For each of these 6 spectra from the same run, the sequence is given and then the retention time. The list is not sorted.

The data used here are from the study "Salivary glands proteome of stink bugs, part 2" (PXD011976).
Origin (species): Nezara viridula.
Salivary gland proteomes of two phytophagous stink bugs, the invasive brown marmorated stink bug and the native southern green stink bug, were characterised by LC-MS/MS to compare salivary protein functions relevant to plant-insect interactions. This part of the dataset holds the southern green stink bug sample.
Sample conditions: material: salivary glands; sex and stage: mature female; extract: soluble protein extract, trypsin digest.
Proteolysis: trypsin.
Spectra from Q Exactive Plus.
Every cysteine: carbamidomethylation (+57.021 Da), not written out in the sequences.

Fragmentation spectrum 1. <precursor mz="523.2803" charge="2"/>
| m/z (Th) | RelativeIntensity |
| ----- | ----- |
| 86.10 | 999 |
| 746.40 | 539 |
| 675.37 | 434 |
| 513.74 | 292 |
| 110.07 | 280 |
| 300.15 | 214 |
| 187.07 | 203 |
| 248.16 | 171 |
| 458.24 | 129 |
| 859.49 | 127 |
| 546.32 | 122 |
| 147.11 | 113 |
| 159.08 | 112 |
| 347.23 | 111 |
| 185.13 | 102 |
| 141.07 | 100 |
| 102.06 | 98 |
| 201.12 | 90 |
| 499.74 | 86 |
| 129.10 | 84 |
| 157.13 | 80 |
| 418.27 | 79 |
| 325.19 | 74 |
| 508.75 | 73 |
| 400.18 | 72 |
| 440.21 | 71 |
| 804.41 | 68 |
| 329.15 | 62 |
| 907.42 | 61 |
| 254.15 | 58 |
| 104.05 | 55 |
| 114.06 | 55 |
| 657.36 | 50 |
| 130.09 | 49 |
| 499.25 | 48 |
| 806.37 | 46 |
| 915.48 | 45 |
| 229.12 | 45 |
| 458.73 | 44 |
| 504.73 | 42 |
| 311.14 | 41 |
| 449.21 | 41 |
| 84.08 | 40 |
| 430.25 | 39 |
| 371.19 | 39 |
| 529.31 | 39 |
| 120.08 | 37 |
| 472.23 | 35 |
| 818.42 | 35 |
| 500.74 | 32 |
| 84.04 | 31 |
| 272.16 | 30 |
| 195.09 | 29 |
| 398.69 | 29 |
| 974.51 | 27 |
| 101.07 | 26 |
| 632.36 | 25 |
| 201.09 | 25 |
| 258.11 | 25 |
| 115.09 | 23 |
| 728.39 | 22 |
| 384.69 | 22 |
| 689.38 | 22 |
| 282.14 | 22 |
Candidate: ADLAEQAVTK [0.99]
Interpreted peaks: 86.10 (Imm-L/I), 746.40 (y7), 675.37 (y6), 300.15 (b3), 187.07 (b2), 248.16 (y2), 859.49 (y8), 546.32 (y5), 147.11 (y1), 159.08 (a2), 347.23 (y3), 185.13 (internal LA), 102.06 (Imm-E), 201.12 (internal VT), 129.10 (y1-H2O), 157.13 (internal LA-CO), 418.27 (y4), 400.18 (internal AEQA), 329.15 (internal AEQ), 657.36 (y6-H2O), 130.09 (y1-NH3), 229.12 (internal DL), 311.14 (internal AEQ-H2O), 84.08 (Imm-K-NH3), 430.25 (y8++), 371.19 (b4), 84.04 (Imm-E-H2O), 272.16 (a3), 974.51 (y9), 101.07 (Imm-Q), 201.09 (internal AE), 258.11 (internal EQ), 728.39 (y7-H2O), 282.14 (b3-H2O)
tR = 17.5 min

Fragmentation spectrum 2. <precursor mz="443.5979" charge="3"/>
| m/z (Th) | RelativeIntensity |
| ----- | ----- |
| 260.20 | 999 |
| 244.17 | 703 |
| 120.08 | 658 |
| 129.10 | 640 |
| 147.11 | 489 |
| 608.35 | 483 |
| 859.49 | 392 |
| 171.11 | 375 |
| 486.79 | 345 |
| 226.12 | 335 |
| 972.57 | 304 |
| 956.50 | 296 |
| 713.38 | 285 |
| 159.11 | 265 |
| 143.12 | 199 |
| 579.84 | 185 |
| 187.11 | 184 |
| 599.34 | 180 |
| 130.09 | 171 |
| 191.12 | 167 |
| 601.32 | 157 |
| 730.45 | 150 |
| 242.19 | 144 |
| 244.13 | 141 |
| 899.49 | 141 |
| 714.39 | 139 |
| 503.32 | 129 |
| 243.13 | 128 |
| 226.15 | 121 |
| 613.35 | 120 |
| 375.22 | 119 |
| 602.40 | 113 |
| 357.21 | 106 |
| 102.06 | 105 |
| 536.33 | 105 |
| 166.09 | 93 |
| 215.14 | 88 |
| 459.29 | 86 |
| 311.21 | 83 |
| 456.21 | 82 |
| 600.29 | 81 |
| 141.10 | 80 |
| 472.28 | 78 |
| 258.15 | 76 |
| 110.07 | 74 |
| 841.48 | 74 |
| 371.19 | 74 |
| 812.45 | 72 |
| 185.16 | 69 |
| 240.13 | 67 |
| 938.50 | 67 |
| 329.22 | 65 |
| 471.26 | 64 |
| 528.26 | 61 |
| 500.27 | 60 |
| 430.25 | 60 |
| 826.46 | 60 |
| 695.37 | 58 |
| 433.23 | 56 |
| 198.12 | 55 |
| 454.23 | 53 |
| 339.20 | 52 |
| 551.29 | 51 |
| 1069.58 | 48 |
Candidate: LGSVLEQVKDIK [0.99]
Interpreted peaks: 260.20 (y2), 129.10 (y1-H2O), 147.11 (y1), 608.35 (y11++), 859.49 (y7), 171.11 (b2), 486.79 (y8++), 972.57 (y8), 159.11 (internal SV-CO), 143.12 (a2), 579.84 (y10++), 187.11 (internal SV), 599.34 (b6), 130.09 (y1-NH3), 730.45 (y6), 242.19 (y2-H2O), 244.13 (internal KD), 503.32 (y4), 243.13 (internal LE), 375.22 (y3), 357.21 (b4), 102.06 (Imm-E), 536.33 (y9++), 215.14 (internal LE-CO), 258.15 (b3), 841.48 (y7-H2O), 371.19 (internal LEQ), 240.13 (b3-H2O), 329.22 (a4), 471.26 (internal QVKD), 430.25 (y7++), 826.46 (b8), 339.20 (b4-H2O)
tR = 30.7 min

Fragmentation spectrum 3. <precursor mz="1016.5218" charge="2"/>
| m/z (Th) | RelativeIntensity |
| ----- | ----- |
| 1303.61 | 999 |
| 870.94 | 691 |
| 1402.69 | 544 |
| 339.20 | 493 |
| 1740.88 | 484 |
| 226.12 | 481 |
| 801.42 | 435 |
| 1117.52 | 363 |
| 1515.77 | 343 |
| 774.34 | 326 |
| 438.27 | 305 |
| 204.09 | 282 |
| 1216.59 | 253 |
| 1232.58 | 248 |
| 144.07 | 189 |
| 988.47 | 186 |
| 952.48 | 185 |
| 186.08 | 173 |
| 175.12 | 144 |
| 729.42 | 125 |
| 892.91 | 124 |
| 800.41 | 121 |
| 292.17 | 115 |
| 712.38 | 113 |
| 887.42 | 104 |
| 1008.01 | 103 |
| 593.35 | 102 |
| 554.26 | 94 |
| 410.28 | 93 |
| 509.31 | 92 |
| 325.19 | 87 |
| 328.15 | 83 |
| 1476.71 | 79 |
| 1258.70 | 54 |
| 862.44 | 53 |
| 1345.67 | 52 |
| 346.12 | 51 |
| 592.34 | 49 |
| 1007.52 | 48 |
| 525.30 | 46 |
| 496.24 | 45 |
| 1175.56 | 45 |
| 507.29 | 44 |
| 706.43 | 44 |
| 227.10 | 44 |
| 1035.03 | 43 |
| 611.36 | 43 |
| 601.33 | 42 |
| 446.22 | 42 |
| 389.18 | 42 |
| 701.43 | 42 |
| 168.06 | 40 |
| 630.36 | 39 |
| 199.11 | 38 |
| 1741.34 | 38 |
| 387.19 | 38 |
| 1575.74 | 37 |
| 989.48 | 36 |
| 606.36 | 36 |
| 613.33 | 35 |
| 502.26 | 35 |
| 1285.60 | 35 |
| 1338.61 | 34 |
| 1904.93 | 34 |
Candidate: KYPQLVSVETIGYSYER [0.99]
Interpreted peaks: 1303.61 (y11), 870.94 (y15++), 1402.69 (y12), 339.20 (internal PQL), 1740.88 (y15), 226.12 (internal PQ), 1117.52 (y9), 1515.77 (y13), 774.34 (y6), 438.27 (internal PQLV), 1216.59 (y10), 988.47 (y8), 952.48 (y16++), 175.12 (y1), 729.42 (b6), 292.17 (b2), 887.42 (y7), 1008.01 (precursor-NH3++), 554.26 (y4), 1258.70 (b11), 862.44 (y15-NH3++), 1007.52 (precursor-H2O++), 525.30 (internal PQLVS), 701.43 (a6), 630.36 (b5), 613.33 (b5-NH3), 502.26 (internal YPQL), 1285.60 (y11-H2O)
tR = 38.8 min

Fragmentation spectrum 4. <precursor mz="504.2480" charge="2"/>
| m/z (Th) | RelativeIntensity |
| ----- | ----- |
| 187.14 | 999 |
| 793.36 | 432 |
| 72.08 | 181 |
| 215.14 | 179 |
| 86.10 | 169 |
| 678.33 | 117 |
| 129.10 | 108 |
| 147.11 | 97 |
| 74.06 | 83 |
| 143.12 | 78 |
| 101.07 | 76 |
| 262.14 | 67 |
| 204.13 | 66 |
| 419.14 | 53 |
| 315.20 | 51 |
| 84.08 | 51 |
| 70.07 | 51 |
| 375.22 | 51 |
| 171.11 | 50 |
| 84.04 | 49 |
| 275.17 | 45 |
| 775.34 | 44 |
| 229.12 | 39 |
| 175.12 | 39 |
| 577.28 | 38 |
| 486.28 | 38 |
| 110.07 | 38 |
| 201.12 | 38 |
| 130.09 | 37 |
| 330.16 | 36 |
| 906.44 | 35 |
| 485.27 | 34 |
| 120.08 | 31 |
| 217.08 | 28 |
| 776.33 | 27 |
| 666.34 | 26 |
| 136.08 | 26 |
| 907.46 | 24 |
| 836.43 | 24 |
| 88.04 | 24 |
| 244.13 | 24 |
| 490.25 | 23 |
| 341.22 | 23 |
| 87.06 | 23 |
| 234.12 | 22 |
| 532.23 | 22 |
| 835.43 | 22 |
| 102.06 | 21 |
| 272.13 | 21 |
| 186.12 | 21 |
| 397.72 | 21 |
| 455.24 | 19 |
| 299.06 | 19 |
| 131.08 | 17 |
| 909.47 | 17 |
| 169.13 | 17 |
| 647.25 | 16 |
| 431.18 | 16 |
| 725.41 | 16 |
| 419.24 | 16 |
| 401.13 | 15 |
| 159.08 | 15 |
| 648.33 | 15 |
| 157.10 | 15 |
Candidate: TLDTSDLDK [0.99]
Interpreted peaks: 187.14 (a2), 793.36 (y7), 215.14 (b2), 86.10 (Imm-L/I), 678.33 (y6), 129.10 (y1-H2O), 147.11 (y1), 74.06 (a1), 262.14 (y2), 419.14 (internal DTSD), 84.08 (Imm-K-NH3), 375.22 (y3), 775.34 (y7-H2O), 229.12 (internal LD), 577.28 (y5), 201.12 (internal LD-CO), 130.09 (y1-NH3), 330.16 (b3), 906.44 (y8), 217.08 (internal DT), 776.33 (y7-NH3), 88.04 (Imm-D), 244.13 (y2-H2O), 490.25 (y4), 431.18 (internal SDLD)
tR = 18.6 min

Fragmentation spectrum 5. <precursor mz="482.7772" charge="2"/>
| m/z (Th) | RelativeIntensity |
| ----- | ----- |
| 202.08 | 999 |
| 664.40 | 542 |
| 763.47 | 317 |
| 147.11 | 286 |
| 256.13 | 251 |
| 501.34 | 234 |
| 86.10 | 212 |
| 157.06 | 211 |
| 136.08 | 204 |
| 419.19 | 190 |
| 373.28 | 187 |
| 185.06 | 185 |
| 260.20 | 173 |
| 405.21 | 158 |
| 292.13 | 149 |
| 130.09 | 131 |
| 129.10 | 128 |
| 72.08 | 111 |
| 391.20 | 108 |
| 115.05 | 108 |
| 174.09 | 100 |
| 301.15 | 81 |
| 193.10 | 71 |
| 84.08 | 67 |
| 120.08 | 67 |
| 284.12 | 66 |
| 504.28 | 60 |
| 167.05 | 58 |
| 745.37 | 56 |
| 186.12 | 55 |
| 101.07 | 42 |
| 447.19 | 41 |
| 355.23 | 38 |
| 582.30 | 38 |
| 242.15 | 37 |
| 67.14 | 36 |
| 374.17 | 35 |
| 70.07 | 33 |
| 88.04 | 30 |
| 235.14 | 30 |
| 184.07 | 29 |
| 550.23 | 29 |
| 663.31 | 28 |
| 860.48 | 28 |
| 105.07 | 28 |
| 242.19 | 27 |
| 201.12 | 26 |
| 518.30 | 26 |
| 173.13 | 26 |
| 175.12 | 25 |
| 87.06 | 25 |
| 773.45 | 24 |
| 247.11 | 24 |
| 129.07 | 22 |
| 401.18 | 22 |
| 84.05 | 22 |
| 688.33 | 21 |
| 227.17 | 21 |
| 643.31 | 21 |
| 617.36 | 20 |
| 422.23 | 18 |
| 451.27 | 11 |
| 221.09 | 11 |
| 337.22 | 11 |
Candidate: SNVYQLLK [0.99]
Interpreted peaks: 202.08 (b2), 664.40 (y5), 763.47 (y6), 147.11 (y1), 501.34 (y4), 86.10 (Imm-L/I), 136.08 (Imm-Y), 373.28 (y3), 185.06 (b2-NH3), 260.20 (y2), 405.21 (internal YQL), 292.13 (internal YQ), 130.09 (y1-NH3), 129.10 (y1-H2O), 72.08 (Imm-V), 391.20 (internal VYQ), 174.09 (a2), 301.15 (b3), 84.08 (Imm-K-NH3), 284.12 (b3-NH3), 504.28 (internal VYQL), 101.07 (Imm-Q), 447.19 (b4-NH3), 355.23 (internal QLL), 242.15 (internal QL), 184.07 (b2-H2O), 860.48 (y7-NH3), 242.19 (y2-H2O), 518.30 (internal YQLL), 87.06 (Imm-N), 84.05 (Imm-Q-NH3), 688.33 (b6-NH3), 227.17 (internal LL)
tR = 30.9 min

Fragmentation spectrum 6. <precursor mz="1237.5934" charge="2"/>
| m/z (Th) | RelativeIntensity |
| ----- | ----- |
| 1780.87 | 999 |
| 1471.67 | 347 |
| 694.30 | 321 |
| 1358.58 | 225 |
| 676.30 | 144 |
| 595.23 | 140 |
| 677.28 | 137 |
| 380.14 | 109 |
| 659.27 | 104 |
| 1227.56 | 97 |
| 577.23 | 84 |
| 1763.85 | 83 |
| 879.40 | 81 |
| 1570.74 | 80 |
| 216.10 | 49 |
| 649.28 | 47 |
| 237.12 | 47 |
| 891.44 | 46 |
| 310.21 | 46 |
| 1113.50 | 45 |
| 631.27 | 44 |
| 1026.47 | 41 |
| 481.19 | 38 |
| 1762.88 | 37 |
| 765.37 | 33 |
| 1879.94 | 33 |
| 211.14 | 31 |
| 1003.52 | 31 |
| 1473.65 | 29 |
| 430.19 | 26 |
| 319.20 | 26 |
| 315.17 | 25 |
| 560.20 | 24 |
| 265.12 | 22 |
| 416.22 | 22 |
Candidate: TYDTNVPLVLMNSFNTSEETAK [0.99]
Interpreted peaks: 1780.87 (y16), 1471.67 (y13), 694.30 (b6), 1358.58 (y12), 676.30 (b6-H2O), 595.23 (b5), 677.28 (b6-NH3), 380.14 (b3), 1227.56 (y11), 577.23 (b5-H2O), 1763.85 (y16-NH3), 879.40 (y8), 1570.74 (y14), 216.10 (internal TN), 237.12 (a2), 310.21 (internal VPL), 1113.50 (y10), 1026.47 (y9), 481.19 (b4), 1762.88 (y16-H2O), 765.37 (y7), 1879.94 (y17), 211.14 (internal PL), 430.19 (internal DTNV), 319.20 (y3), 315.17 (internal TNV), 265.12 (b2)
tR = 51.8 min